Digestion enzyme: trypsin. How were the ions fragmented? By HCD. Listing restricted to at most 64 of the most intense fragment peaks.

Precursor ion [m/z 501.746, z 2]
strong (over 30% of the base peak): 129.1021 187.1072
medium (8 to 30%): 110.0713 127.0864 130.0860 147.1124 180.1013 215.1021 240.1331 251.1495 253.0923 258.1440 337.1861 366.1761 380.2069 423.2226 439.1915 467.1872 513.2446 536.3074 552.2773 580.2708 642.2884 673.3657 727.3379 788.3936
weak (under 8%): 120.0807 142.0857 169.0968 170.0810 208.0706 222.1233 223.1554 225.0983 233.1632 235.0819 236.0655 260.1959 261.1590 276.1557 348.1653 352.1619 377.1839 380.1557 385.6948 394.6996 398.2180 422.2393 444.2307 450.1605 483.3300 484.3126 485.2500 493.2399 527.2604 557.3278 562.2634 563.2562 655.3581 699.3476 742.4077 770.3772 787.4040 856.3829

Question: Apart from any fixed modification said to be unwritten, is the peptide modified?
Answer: Yes. Present: deamidation on Q7.

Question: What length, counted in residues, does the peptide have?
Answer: 8 residues long.

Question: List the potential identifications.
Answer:
* DVDHLFQ(+0.98)K [99%]

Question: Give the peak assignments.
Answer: 187.11 [a2]; 129.10 [y1-H2O]; 366.18 [int. DHL]; 130.09 [y1-NH3]; 467.19 [b4]; 253.09 [int. DH]; 147.11 [y1]; 580.27 [b5]; 788.39 [y6]; 423.22 [y3]; 536.31 [y4]; 258.14 [y2-H2O]; 110.07 [imm. H]; 673.37 [y5]; 251.15 [int. HL]; 727.34 [b6]; 215.10 [b2]; 552.28 [a5]; 513.24 [int. DHLF]; 439.19 [a4]; 337.19 [y5^2+]; 394.70 [y6^2+]; 225.10 [int. DH-CO]; 120.08 [imm. F]; 276.16 [y2]; 223.16 [int. HL-CO]; 856.38 [b7]; 527.26 [int. HLFQ(+0.98)]; 385.69 [y6-H2O^2+]; 352.16 [int. VDH]; 770.38 [y6-H2O]; 699.35 [a6]; 261.16 [int. LF]; 233.16 [int. LF-CO]; 562.26 [b5-H2O]; 444.23 [y7^2+]; 398.22 [int. HLF]

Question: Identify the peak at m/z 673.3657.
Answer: The peak at m/z 673.3657 is the ion y5, which here means the last 5 residues (HLFQK), charge 1+.

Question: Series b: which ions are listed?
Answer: b2, b4, b5, b6 and b7.